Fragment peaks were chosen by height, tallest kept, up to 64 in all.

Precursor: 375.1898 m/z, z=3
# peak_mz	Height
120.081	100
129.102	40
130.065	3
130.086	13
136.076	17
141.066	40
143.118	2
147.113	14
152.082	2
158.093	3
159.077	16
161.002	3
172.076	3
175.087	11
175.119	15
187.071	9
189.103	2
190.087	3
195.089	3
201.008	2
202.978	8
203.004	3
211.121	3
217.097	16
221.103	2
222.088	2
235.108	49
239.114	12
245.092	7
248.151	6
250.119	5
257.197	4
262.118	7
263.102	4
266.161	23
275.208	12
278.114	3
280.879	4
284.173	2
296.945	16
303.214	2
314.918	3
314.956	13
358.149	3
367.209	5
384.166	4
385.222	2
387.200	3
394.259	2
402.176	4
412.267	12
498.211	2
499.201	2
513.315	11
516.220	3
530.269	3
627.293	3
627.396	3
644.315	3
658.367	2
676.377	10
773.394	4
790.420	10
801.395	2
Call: ADFNYTHKK
Match confidence: near certain, 99%
Modifications: none
Share of listed intensity explained: 50%
Cleavages seen: 7 of 8
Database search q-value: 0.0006
From protein: Elongation factor G 2 (fusA2, Q73NV3)
Position in protein: 487-495
Protein's organism: Treponema denticola
Neutral mass: 1122.548 Da
Stretches of unproven order: A1-D2
Fragment assignments:
- 120.081: immonium F
- 129.102: y(1)-H2O
- 136.076: immonium Y
- 159.077: a(2)
- 147.113: y(1)
- 130.086: y(1)-NH3
- 275.208: y(2)
- 412.267: y(3)
- 513.315: y(4)
- 676.377: y(5)
- 790.420: y(6)
- 187.071: b(2)
- 367.209: internal THK
- 384.166: internal YTH-H2O
- 773.394: y(6)-NH3
- 402.176: internal YTH
- 257.197: y(2)-H2O
- 530.269: internal YTHK
- 387.200: y(6)-NH3 2+
- 516.220: internal NYTH
- 394.259: y(3)-H2O
- 658.367: y(5)-H2O

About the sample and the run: Organism: Treponema denticola ATCC 35405. Sample conditions: strain: ATCC 35405. Protein digestion was performed with trypsin. MS2 spectra: HCD, acquired on Q Exactive.